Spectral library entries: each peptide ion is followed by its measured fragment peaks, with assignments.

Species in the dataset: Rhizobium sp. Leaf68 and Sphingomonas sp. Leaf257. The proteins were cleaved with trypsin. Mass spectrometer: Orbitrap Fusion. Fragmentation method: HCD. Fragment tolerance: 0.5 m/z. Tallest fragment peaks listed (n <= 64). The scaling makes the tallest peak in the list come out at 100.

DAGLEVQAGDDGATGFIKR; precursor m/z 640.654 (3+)
(143.10 22), (159.07 41) a2,
(171.13 20), (172.10 7),
(175.11 16) y1, (183.09 8),
(187.07 41) b2, (198.99 7),
(201.11 12), (211.08 13),
(228.17 21), (229.26 7),
(243.24 17), (244.11 96) b3,
(245.06 12), (299.11 7),
(300.15 15), (303.23 8) y2,
(327.11 7), (329.22 26) a4,
(339.16 15) b4-18, (355.17 7),
(357.23 31) b4, (371.14 10),
(410.22 7), (416.29 14) y3,
(425.40 23) y8^2, (440.16 7),
(469.20 9), (482.93 25) y9^2,
(486.20 14) b5, (487.23 11),
(540.50 10) y10^2, (568.68 23) y11^2,
(569.40 15), (586.56 7),
(598.33 6), (604.29 38) y12^2,
(604.98 27), (620.43 19) y5,
(621.38 10) y5 isotope, (650.55 17),
(659.64 100), (660.41 43),
(668.48 44) y13^2, (669.37 7),
(700.46 13), (717.85 38) y14^2,
(718.45 44), (721.42 30) y6,
(722.51 9) y6 isotope, (773.65 32),
(782.61 57) y15^2, (783.38 9),
(792.46 8) y7, (839.17 11) y16^2,
(849.49 35) y8, (850.45 18) y8 isotope,
(858.93 6), (867.80 31) y17^2,
(964.55 24) y9, (965.59 7) y9 isotope,
(1136.59 11) y11, (1137.58 6) y11 isotope
Confidence: 0.99

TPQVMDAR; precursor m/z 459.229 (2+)
(115.11 4), (129.14 19),
(147.14 4), (155.03 4),
(171.09 20) a2, (175.07 16) y1,
(181.10 4) b2-18, (182.09 4),
(183.11 9), (185.15 4),
(187.10 5), (198.02 5),
(199.13 12) b2, (200.07 8),
(201.19 4), (210.99 5),
(221.14 4), (225.01 3),
(226.08 25), (228.17 4) y2-18,
(229.21 5) y2-17, (239.08 3),
(246.12 100) y2, (247.07 9),
(265.09 3), (280.94 4),
(287.19 4), (309.22 4) b3-18,
(325.23 8), (326.35 4),
(327.21 4) b3, (351.17 19) y6-18^2,
(357.53 3), (359.43 9),
(361.18 13) y3, (384.71 3),
(390.53 3), (397.98 5),
(400.18 14), (408.77 41) y7^2,
(418.26 4), (419.42 4),
(420.33 4), (426.34 5) b4,
(437.42 10), (450.06 7),
(452.70 4), (456.26 7),
(485.29 3), (492.21 37) y4,
(493.10 4) y4 isotope, (531.37 5),
(554.24 5), (571.26 8),
(591.31 47) y5, (592.27 6) y5 isotope,
(662.27 7), (701.35 8) y6-18,
(702.32 16) y6-17, (717.43 7),
(718.42 4), (719.42 30) y6,
(720.32 5) y6 isotope, (816.34 4) y7
Confidence: 0.99

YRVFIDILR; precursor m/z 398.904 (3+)
(111.02 7), (114.87 7),
(120.11 45) F immonium, (123.07 13),
(129.05 9), (136.12 8) Y immonium,
(143.13 10), (147.08 8),
(156.09 8), (158.04 7),
(175.13 45) y1, (184.19 5),
(199.19 5), (201.11 21),
(202.09 18), (216.11 8),
(227.18 8), (229.13 15),
(243.29 5), (250.09 5),
(261.09 6), (269.56 43),
(270.22 9) y2-18, (271.24 23),
(284.14 6), (284.89 16),
(288.18 39) y2, (289.08 7),
(296.22 5), (303.11 38) b2-17,
(304.08 9), (320.19 47) b2,
(321.18 7), (324.19 5),
(326.00 32), (326.89 11),
(340.23 7) b5^2, (346.12 6),
(357.87 5), (358.82 6),
(375.22 5), (376.02 5),
(381.09 13), (384.58 11),
(391.25 14) a3, (392.26 7),
(401.28 58) y3, (402.22 14),
(418.21 10), (419.22 32) b3,
(431.24 7), (498.35 5) y4-18,
(499.30 10) y4-17, (516.35 100) y4 or y8^2,
(517.36 17), (526.24 5),
(538.35 56), (539.37 11),
(566.37 86) b4, (567.34 25) b4 isotope,
(629.37 12) y5, (651.41 8),
(794.46 12) b6, (795.45 6) b6 isotope
Confidence: 0.99

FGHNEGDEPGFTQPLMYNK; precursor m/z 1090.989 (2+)
(129.16 13) y1-18, (226.01 8),
(244.13 10) y2-17, (252.05 17),
(261.11 29) y2, (272.22 22),
(324.12 14) b3-18, (342.09 54) b3,
(424.24 25) y3, (425.14 10),
(428.32 8) a4, (438.09 8) b4-18,
(456.25 22) b4, (492.39 9) b9^2,
(553.26 18), (555.24 25) y4,
(557.22 8) a5, (567.14 10),
(568.33 8), (585.32 26) b5,
(586.26 9) b5 isotope, (598.33 9),
(607.33 8), (619.30 10),
(620.16 8), (635.94 20),
(642.27 18) b6, (660.30 9),
(668.22 8) y5, (682.22 10),
(699.97 11), (708.53 12),
(713.64 8), (739.39 8) b7-18,
(741.20 11), (748.37 14) y6-17,
(757.54 32) b14^2, (758.43 12),
(765.42 100) y6, (766.48 24) y6 isotope,
(771.58 18), (794.52 8),
(822.36 10), (831.80 10),
(849.47 9), (858.33 17) a8,
(860.14 8), (863.03 9),
(869.22 19), (875.42 10) y7-18,
(876.42 11) y7-17, (877.58 12),
(886.38 49) b8, (887.36 15) b8 isotope,
(893.43 11) y7, (935.45 8),
(961.41 10), (980.04 10),
(989.14 46) y17^2, (990.19 8),
(994.55 16) y8, (1017.75 10),
(1047.40 8), (1082.68 23)
Confidence: 0.99

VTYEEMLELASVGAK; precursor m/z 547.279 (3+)
(120.06 4), (128.04 7),
(129.06 9) y1-18, (130.08 7),
(133.08 4), (136.08 14) Y immonium,
(147.08 14) y1, (173.12 11) a2,
(185.05 5), (187.20 6),
(201.12 12) b2, (215.14 8),
(218.15 5) y2, (237.08 6),
(243.16 10), (244.10 4),
(259.11 5), (261.14 4),
(265.12 12), (275.17 33) y3,
(293.08 15), (315.23 6),
(323.21 5) y7^2, (346.15 4) b3-18,
(358.11 4), (374.19 22) y4,
(386.26 4), (390.04 7),
(394.19 7), (398.21 10),
(422.20 16), (423.20 4),
(443.21 7) y5-18, (461.26 54) y5,
(462.18 10) y5 isotope, (482.64 4),
(493.15 6) b4, (505.12 9),
(514.35 8) y6-18, (523.23 7),
(532.33 100) y6, (533.27 12) y6 isotope,
(553.24 6), (590.45 4) b10^2,
(604.26 7) b5-18, (622.30 12) b5,
(627.57 5), (636.32 10),
(637.75 4), (645.40 63) y7,
(646.39 14) y7 isotope, (654.24 7),
(660.32 4), (735.37 14) b6-18,
(753.28 18) b6, (756.43 16) y8-18,
(757.46 4) y8-18 isotope, (767.39 5),
(774.44 39) y8, (775.45 11) y8 isotope,
(848.46 6) b7-18, (866.48 5) b7,
(887.56 10) y9, (995.54 5) b8
Confidence: 0.99